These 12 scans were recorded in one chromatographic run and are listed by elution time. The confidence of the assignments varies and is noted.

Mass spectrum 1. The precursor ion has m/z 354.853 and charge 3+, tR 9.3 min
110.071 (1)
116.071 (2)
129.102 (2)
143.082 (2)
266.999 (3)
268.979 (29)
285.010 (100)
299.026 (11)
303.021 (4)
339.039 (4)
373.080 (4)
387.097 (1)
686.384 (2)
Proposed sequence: STSTTTHVTK (low, 60%)
Peak annotations:
m/z 110.071: immonium H
m/z 116.071: y2-NH3^2+
m/z 129.102: y1-H2O
m/z 686.384: y6

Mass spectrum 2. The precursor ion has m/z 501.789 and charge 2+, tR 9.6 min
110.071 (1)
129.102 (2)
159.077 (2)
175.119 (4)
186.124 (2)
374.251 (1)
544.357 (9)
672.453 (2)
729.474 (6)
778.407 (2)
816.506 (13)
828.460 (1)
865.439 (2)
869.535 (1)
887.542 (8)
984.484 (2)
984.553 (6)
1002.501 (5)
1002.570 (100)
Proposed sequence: DASGKGLAKR (high, 99%)
Elemental formula: C41H75N15O14 | Residues the ladder does not order: G6-L7, A8-K9
Peak annotations:
m/z 159.077: a2
m/z 175.119: y1
m/z 374.251: y3
m/z 544.357: y5
m/z 672.453: y6
m/z 729.474: y7
m/z 816.506: y8
m/z 828.460: b9
m/z 869.535: y9-H2O
m/z 887.542: y9
m/z 1002.570: prec

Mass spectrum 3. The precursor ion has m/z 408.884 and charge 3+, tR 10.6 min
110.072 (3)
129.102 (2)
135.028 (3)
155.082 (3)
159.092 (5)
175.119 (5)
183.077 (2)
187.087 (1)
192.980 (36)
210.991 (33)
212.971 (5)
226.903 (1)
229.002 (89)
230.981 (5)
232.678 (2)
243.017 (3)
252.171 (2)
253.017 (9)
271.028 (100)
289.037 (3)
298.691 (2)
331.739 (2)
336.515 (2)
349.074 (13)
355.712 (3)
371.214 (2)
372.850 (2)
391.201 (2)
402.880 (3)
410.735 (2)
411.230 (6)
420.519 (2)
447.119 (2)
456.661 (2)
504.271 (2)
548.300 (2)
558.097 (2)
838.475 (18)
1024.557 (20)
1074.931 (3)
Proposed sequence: EAWQNHKRR (high, 99%)
Elemental formula: C52H81N21O14 | Residues the ladder does not order: H6-R8
Peak annotations:
m/z 110.072: immonium H
m/z 159.092: immonium W
m/z 175.119: y1
m/z 183.077: b2-H2O
m/z 298.691: y4^2+
m/z 355.712: y5^2+
m/z 402.880: prec-H2O^3+
m/z 411.230: y6-NH3^2+
m/z 504.271: y7-NH3^2+
m/z 548.300: y8^2+
m/z 838.475: y6
m/z 1024.557: y7

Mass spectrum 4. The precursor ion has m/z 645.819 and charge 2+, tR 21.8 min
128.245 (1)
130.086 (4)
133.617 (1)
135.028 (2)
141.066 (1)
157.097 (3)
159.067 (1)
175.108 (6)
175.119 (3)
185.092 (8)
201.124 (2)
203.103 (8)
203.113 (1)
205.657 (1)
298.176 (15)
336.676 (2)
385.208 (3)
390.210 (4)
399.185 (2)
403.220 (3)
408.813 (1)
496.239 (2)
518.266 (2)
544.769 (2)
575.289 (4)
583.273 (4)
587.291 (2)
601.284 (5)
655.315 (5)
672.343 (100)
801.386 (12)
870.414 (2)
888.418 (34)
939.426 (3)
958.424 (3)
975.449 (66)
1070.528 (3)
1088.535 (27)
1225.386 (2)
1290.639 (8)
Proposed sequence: TTLSSEPGQSQR (high, 99%)
Elemental formula: C51H87N17O22 | Residues the ladder does not order: S10-Q11
Peak annotations:
m/z 175.108: a2
m/z 175.119: y1
m/z 185.092: b2-H2O
m/z 201.124: internal LS
m/z 203.103: b2
m/z 298.176: b3-H2O
m/z 336.676: y6^2+
m/z 385.208: b4-H2O
m/z 390.210: y3
m/z 403.220: b4
m/z 518.266: y4
m/z 544.769: y10^2+
m/z 575.289: y5
m/z 601.284: b6-H2O
m/z 655.315: y6-NH3
m/z 672.343: y6
m/z 801.386: y7
m/z 870.414: y8-H2O
m/z 888.418: y8
m/z 958.424: y9-NH3
m/z 975.449: y9
m/z 1070.528: y10-H2O
m/z 1088.535: y10

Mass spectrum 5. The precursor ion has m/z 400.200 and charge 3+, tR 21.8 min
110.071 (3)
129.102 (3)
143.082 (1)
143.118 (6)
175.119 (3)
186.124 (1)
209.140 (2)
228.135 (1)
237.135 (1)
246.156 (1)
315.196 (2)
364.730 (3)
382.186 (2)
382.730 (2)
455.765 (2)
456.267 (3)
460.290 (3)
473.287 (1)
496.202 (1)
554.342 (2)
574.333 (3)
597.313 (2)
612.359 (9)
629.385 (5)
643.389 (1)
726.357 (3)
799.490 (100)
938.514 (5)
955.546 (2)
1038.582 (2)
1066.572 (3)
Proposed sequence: STANVEDVHAR (fairly high, 90%)
Elemental formula: C48H79N17O19 | Residues the ladder does not order: S1-V5, D7-H9
Peak annotations:
m/z 110.071: immonium H
m/z 175.119: y1
m/z 246.156: y2
m/z 597.313: y5
m/z 726.357: y6

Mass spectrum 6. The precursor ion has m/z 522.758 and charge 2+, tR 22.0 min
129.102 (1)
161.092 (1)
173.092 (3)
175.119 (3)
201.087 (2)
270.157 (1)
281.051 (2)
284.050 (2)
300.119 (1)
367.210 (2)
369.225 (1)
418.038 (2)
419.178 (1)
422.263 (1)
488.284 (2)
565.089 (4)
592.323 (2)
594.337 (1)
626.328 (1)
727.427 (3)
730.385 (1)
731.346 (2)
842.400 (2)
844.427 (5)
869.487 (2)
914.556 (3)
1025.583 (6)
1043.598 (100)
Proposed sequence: AENNQERAL (fairly high, 90%)
Elemental formula: C41H69N15O17 | Residues the ladder does not order: A1-E2, N4-Q5, E6-L9
Peak annotations:
m/z 173.092: a2
m/z 201.087: b2
m/z 488.284: y4
m/z 730.385: y6
m/z 844.427: y7

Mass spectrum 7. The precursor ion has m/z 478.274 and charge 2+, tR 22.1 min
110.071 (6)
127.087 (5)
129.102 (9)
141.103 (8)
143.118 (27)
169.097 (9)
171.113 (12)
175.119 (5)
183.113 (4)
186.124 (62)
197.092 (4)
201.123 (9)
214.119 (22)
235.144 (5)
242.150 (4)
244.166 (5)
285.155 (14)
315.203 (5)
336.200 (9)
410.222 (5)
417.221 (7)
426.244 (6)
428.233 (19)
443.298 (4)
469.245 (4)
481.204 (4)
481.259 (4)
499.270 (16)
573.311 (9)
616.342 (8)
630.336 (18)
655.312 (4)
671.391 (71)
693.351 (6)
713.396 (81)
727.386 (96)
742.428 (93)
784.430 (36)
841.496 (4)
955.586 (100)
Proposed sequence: NVAPMKAPK (high, 99%)
Elemental formula: C42H74N12O11S | Residues the ladder does not order: P4-M5, P8-K9
Peak annotations:
m/z 129.102: y1-H2O
m/z 186.124: a2
m/z 197.092: b2-NH3
m/z 214.119: b2
m/z 244.166: y2
m/z 285.155: b3
m/z 315.203: y3
m/z 336.200: y6^2+
m/z 428.233: internal APMK
m/z 443.298: y4
m/z 671.391: y6
m/z 742.428: y7
m/z 841.496: y8

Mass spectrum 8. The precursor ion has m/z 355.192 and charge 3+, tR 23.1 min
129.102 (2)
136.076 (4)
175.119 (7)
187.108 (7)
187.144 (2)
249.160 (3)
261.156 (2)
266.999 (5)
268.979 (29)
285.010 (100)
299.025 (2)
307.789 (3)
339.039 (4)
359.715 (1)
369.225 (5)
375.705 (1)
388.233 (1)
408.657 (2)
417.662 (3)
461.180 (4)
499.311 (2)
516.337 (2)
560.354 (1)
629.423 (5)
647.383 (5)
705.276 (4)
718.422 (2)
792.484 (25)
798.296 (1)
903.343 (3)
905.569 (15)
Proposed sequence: DVMASGTVKR (fairly high, 90%)
Elemental formula: C43H78N14O15S | Residues the ladder does not order: D1-M3, G6-K9
Peak annotations:
m/z 175.119: y1
m/z 187.108: a2
m/z 359.715: y7^2+
m/z 560.354: y5
m/z 647.383: y6
m/z 718.422: y7

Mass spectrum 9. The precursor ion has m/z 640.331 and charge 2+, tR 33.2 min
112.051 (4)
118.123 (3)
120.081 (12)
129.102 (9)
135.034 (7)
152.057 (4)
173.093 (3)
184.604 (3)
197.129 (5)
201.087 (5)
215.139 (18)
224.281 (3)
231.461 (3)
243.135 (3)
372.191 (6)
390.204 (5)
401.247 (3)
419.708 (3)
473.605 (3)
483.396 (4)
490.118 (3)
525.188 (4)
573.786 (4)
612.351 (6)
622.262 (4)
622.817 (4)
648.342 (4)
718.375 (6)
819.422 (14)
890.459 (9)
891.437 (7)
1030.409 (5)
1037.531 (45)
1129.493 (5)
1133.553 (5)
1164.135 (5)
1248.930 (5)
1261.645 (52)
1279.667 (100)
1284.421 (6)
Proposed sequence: EIFATAKENEK (high, 99%)
Elemental formula: C56H90N14O20 | Residues the ladder does not order: E1-I2, A6-E8, N9-E10
Peak annotations:
m/z 120.081: immonium F
m/z 129.102: y1-H2O
m/z 215.139: a2
m/z 243.135: b2
m/z 372.191: b3-H2O
m/z 390.204: b3
m/z 718.375: y6
m/z 819.422: y7
m/z 890.459: b8
m/z 1037.531: y9
m/z 1133.553: b10

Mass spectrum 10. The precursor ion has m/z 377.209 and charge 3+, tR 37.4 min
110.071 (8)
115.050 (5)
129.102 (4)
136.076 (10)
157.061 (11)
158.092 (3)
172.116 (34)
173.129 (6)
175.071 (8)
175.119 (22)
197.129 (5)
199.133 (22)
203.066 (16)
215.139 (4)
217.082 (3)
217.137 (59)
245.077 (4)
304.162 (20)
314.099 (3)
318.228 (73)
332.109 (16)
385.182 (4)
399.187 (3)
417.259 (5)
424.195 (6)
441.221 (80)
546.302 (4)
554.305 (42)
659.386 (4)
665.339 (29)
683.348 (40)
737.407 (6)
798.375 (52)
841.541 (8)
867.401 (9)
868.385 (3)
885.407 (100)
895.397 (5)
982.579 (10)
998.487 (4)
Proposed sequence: NAVWINKER (fairly high, 90%)
Elemental formula: C50H80N16O14 | Residues the ladder does not order: N1-W4, N6-K7
Peak annotations:
m/z 158.092: a2
m/z 175.119: y1
m/z 304.162: y2
m/z 546.302: y4
m/z 659.386: y5
Another precursor seems to contribute: MISDEIHER (3+), giving y3 441.221, y4 554.305, y5 683.348, y6 798.375, y7 885.407, y8 998.487

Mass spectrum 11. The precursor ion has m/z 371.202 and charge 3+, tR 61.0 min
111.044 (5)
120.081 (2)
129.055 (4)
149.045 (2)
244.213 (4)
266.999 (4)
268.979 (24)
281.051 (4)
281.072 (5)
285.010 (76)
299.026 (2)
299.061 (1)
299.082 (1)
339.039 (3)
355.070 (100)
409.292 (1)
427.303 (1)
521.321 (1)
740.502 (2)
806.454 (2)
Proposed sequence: GTFGEVFKAR (low, 60%)
Peak annotations:
m/z 120.081: immonium F
m/z 521.321: y4
m/z 806.454: y7

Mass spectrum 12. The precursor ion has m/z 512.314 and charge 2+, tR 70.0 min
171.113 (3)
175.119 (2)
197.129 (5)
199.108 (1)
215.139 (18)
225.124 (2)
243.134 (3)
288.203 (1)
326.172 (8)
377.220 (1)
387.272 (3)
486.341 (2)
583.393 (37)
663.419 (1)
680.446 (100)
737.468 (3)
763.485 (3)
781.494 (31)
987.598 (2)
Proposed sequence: EITPPVVLR (high, 99%)
Elemental formula: C47H82N12O13 | Residues the ladder does not order: E1-I2
Peak annotations:
m/z 171.113: internal TP-CO
m/z 175.119: y1
m/z 197.129: internal PV
m/z 199.108: internal TP
m/z 215.139: a2
m/z 225.124: b2-H2O
m/z 243.134: b2
m/z 288.203: y2
m/z 326.172: b3-H2O
m/z 387.272: y3
m/z 486.341: y4
m/z 583.393: y5
m/z 663.419: y6-NH3
m/z 680.446: y6
m/z 763.485: y7-H2O
m/z 781.494: y7

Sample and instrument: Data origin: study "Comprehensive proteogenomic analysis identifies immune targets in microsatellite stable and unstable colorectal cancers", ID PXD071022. In terms of species, the sample is from Homo sapiens. Frozen tumour tissue was homogenised and lysed in CHAPS. MHC I complexes were immunoprecipitated with W6/32, eluted with acid and peptides desalted on C18 stage tips. Runs used a nanoLC Aurora 25 cm C18 column with a 106 min gradient on an Orbitrap Ascend in DDA mode. Sample details: material: primary tumor tissue (colon); clinical group: colorectal adenocarcinoma; extract: HLA class I peptides (W6/32 immunoprecipitation). Digestion enzyme: none used. Note that the instrument was Orbitrap Ascend.